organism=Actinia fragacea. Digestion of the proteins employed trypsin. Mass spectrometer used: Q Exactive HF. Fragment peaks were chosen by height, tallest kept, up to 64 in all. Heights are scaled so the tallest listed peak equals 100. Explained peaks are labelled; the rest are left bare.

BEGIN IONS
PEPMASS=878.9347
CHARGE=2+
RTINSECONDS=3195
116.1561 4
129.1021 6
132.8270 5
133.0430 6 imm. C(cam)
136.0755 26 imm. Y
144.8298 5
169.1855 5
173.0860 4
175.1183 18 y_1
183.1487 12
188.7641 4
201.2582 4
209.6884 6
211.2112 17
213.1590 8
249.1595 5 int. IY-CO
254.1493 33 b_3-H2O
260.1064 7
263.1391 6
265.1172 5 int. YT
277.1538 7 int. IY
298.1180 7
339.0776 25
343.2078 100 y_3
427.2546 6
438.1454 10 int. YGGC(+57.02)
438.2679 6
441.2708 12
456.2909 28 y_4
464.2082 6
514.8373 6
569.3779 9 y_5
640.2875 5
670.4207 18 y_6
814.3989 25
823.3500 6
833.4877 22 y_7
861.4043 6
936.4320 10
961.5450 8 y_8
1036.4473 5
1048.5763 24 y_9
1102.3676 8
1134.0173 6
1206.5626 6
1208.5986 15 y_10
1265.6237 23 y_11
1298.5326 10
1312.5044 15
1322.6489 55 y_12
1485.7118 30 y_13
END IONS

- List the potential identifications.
  GTIYGGC(+57.02)SQYTIIPAR - secure, 99%

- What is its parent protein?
  Uncharacterized protein LOC116308013 (LOC116308013, A0A6P8J3J6, Actinia tenebrosa), residues 123 to 138.

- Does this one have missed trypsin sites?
  No missed cleavages.

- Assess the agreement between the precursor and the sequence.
  The computed m/z is 878.9380; the error is therefore -3.7 ppm.

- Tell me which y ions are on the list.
  y1, y3, y4, y5, y6, y7, y8, y9, y10, y11, y12 and y13.